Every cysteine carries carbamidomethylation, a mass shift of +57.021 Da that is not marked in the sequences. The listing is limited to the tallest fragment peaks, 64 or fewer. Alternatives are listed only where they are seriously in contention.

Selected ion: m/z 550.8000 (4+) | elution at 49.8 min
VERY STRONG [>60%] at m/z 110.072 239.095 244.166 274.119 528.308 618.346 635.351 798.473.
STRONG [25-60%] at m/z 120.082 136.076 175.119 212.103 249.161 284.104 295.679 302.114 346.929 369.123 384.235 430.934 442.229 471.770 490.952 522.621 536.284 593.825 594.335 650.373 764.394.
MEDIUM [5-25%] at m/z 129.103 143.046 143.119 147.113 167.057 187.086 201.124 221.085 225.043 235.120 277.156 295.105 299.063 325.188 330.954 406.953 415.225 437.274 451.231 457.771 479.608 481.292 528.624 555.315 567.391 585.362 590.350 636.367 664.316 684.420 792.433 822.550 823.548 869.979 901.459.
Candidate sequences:
1. RLNPHPNILMLHEVVFDR - 0.99
Molecular formula: C99H158N30O25S | Error: -1.2 ppm | Bonds covered: 12 of 17 | Protein's organism: Homo sapiens | Measured neutral mass: 2199.171 Da | Order taken from the database: R1-N3, P6-N7, V15-D17
What each peak is: 110.072 -> Imm-H, 618.346 -> b5, 528.308 -> b9²⁺, 635.351 -> y5, 764.394 -> y6, 593.825 -> b10²⁺, 536.284 -> y4, 175.119 -> y1, 384.235 -> b3, 522.621 -> b13³⁺, 442.229 -> y7-H2O²⁺, 471.770 -> b8²⁺, 120.082 -> Imm-F, 650.373 -> b11²⁺, 277.156 -> b7³⁺, 590.350 -> a5, 481.292 -> b4, 479.608 -> b12³⁺, 901.459 -> y7, 325.188 -> internal LNP, 451.231 -> y7²⁺, 415.225 -> b7²⁺

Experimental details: The sample was prepared from Homo sapiens. The digestion used trypsin. Fragmentation by HCD.